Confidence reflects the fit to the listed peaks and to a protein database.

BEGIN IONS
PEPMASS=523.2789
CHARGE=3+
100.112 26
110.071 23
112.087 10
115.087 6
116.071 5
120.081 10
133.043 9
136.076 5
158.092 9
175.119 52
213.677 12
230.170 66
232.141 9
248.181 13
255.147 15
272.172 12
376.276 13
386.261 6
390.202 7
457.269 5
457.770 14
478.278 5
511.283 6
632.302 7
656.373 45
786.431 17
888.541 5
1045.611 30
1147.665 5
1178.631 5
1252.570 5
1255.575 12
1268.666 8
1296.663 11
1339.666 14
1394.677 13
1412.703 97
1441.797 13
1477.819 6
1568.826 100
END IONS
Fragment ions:
175.119  y1+
272.172  y2+
1178.631  y7+
390.202  b1+
632.302  b3+
1296.663  b6+
158.092  y1-NH3+
255.147  y2-NH3+
1268.666  a6+
112.087  imm. R-NH3
120.081  imm. F
133.043  imm. C(cam)
230.170  intact tag
Ranking: {"[TMT6plex]-C[Carbamidomethyl]QNC[Carbamidomethyl]FK[TMT6plex]PR": "good"}
Mods: a TMT 6/10/11-plex tag on the N-terminus, carbamidomethylation on C1, carbamidomethylation on C4 and a TMT 6/10/11-plex tag on K6; Explained intensity: 30%; From protein: Myosin phosphatase Rho-interacting protein (MPRIP, Q6WCQ1); Protein positions: 22-29; Neutral mass: 1566.815 Da; Order taken from the database: Q2-N3, C4-K6

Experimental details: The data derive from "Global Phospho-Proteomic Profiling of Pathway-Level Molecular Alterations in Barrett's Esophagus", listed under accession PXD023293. The analysed material came from Homo sapiens. Recorded for this sample: material: esophageal biopsy; multiplexed: Barrett's esophagus, paired adjacent normal and non-Barrett's control biopsies. The protease used was trypsin. Instrument: Q Exactive HF-X. Multiply charged fragments may be listed at their singly charged m/z, since the data were charge-deconvoluted.